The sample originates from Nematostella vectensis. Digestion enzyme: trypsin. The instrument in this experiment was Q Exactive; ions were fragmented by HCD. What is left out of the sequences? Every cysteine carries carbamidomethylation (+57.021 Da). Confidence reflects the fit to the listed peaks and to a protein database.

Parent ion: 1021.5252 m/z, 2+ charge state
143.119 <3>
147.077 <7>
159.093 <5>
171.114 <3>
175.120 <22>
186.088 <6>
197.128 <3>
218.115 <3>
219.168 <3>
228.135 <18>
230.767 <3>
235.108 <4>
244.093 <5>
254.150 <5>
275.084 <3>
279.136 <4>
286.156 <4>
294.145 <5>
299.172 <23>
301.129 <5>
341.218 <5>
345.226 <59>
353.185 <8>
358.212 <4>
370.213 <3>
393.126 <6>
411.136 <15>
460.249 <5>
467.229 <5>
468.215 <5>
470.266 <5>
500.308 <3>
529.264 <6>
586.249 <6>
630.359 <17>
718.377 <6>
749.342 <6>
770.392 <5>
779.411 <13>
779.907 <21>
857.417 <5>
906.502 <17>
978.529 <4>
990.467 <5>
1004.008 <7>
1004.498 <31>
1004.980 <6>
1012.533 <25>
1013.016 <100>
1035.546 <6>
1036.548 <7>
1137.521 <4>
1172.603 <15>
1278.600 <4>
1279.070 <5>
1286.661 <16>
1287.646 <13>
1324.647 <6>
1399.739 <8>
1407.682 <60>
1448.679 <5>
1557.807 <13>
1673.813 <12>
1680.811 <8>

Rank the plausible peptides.
QGIADGTLNHEYLGIDGLR
Posterior probability: 99%
Alternative assignments: none in contention

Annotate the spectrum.
y1 175.120 | y3 345.226 | y4 460.249 | y6 630.359 | y8 906.502 | y9 1035.546 | y10 1172.603 | y11 1286.661 | y12 1399.739 | y14 1557.807 | y14^2 779.411 | b2 186.088 | b3 299.172 | b4 370.213 | y14-H2O^2 770.392 | b4-NH3 353.185 | b5-H2O 467.229 | b5-NH3 468.215 | b10-NH3 990.467 | b16-NH3 1680.811 | p-H2O^2 1012.533 | p-NH3^2 1013.016 | int(GI-CO) 143.119 | int(GI) 171.114 | int(LN) 228.135 | int(ADG) 244.093 | y14^2 iso1 779.907 | y9 iso1 1036.548

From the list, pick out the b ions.
b2, b3 and b4.

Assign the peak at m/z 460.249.
Identity of m/z 460.249: y4 - the last 4 residues (DGLR), charge 1+.

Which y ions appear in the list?
y1, y3, y4, y6, y8, y9, y10, y11, y12 and y14.